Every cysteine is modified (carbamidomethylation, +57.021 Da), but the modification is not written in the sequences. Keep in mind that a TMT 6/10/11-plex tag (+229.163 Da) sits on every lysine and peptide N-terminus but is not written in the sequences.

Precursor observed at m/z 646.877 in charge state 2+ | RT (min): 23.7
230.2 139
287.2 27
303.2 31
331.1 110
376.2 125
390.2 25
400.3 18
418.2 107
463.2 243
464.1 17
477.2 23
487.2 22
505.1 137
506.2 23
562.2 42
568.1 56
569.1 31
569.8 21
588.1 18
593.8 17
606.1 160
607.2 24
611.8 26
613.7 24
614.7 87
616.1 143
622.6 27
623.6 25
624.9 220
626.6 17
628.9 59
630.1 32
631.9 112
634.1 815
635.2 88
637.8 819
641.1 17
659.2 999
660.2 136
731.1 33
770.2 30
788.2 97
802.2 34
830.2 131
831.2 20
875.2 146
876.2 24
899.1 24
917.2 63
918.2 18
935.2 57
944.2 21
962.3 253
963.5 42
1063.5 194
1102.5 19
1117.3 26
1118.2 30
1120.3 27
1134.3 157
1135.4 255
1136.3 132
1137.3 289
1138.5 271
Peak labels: 376.2 [y1 +K], 463.2 [y2 +S], 562.2 [y3 +V], 659.2 [y4 +P], 788.2 [y5 +E], 875.2 [y6 +S], 962.3 [y7 +S], 331.1 [b1 +T], 418.2 [b2 +S], 505.1 [b3 +S], 634.1 [b4 +E], 731.1 [b5 +P], 830.2 [b6 +V], 917.2 [b7 +S], 770.2 [y5-H2O], 487.2 [b3-H2O], 616.1 [b4-H2O], 303.2 [a1], 390.2 [a2], 477.2 [a3], 606.1 [a4], 802.2 [a6], 637.8 [p-H2O^2+], 464.1 [y2 iso1], 506.2 [b3 iso1], 635.2 [b4 iso1], 660.2 [y4 iso1], 831.2 [b6 iso1], 876.2 [y6 iso1], 918.2 [b7 iso1], 963.5 [y7 iso1]
Potential peptides:
1. TSSEPVSK: firm, 99%
Modifications: only the fixed ones; Chemical formula: C50[13C]8H99N11[15N]2O19; Backbone bonds with an ion: 7 of 7; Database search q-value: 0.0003; From protein: Protein bicaudal D homolog 1 (Bicd1, Q8BR07); Position in protein: 576-583; Observed mass: 1291.739 Da

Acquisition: The sample under study is from Mus musculus. Proteolysis was carried out with trypsin. Peptides were fragmented with CID. Low-resolution MS/MS; allow 0.5 m/z on fragment masses.